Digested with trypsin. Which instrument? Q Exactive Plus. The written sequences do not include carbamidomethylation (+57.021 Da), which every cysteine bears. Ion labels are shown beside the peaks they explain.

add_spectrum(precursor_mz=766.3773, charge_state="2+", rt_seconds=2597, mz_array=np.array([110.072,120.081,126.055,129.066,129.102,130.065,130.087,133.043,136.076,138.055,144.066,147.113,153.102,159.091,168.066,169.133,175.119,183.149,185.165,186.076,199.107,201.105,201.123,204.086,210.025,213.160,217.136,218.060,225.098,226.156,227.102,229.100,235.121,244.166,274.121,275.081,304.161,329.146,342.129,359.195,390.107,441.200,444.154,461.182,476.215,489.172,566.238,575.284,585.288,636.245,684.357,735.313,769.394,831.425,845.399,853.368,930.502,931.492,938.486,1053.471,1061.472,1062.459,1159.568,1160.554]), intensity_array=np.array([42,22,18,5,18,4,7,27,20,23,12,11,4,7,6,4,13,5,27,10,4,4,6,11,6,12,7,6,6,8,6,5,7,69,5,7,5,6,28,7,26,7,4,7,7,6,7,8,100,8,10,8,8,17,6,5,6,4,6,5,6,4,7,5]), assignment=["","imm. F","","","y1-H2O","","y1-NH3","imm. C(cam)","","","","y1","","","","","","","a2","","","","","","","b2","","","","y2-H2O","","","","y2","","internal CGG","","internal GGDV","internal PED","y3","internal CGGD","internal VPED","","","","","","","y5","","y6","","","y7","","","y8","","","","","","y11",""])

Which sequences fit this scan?
VLCGGDVFVPEDPK
Estimated probability: 99%

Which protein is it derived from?
4-trimethylaminobutyraldehyde dehydrogenase (JEQ12_001131, A0A836D8J5), residues 574 to 587 (shared; other genes: 1).

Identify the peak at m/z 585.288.
The peak at m/z 585.288 comes from y5, that is, the last 5 residues (PEDPK), charge 1+.

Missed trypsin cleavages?
There are none.